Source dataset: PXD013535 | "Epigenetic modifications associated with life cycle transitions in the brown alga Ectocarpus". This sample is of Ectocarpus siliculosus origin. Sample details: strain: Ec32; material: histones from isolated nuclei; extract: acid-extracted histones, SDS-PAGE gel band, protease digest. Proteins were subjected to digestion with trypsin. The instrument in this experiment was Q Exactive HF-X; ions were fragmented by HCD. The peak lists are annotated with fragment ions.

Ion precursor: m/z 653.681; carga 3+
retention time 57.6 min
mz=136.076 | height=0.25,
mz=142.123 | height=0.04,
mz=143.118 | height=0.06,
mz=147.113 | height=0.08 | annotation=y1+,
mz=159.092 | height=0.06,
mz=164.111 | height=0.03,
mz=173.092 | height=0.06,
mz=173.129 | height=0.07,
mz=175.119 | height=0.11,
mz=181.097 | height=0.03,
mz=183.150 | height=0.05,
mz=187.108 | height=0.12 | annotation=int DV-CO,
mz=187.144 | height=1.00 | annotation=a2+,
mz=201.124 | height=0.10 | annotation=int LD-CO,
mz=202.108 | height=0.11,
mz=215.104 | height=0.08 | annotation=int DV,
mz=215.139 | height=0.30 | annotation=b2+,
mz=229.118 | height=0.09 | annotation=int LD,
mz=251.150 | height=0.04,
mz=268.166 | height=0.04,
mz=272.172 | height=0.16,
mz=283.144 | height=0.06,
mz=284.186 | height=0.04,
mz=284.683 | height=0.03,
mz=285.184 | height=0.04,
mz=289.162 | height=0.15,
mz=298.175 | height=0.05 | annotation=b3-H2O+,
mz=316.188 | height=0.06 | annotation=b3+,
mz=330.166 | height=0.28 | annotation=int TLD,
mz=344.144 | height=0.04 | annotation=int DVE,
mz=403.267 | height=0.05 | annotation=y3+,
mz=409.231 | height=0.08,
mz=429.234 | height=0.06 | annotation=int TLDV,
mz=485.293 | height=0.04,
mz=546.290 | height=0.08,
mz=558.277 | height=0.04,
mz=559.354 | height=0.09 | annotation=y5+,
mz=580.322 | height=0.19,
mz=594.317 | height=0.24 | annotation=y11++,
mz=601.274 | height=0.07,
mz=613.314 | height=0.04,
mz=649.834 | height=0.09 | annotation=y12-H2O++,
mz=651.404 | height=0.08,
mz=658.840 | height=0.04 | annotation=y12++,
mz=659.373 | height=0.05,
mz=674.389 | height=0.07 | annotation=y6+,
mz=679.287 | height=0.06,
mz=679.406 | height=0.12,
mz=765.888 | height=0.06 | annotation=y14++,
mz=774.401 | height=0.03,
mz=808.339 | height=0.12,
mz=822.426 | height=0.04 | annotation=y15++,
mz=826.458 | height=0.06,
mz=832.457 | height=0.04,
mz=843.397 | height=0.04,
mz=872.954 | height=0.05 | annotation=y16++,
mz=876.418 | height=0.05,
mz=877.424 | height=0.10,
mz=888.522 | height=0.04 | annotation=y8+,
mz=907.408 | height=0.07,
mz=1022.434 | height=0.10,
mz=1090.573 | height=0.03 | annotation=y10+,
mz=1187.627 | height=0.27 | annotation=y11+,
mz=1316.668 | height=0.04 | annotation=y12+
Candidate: TITLDVEPSDTIDGVKQK
Estimated confidence: firm
Also possible: none close
Calculated monoisotopic mass: 1958.0208 Da
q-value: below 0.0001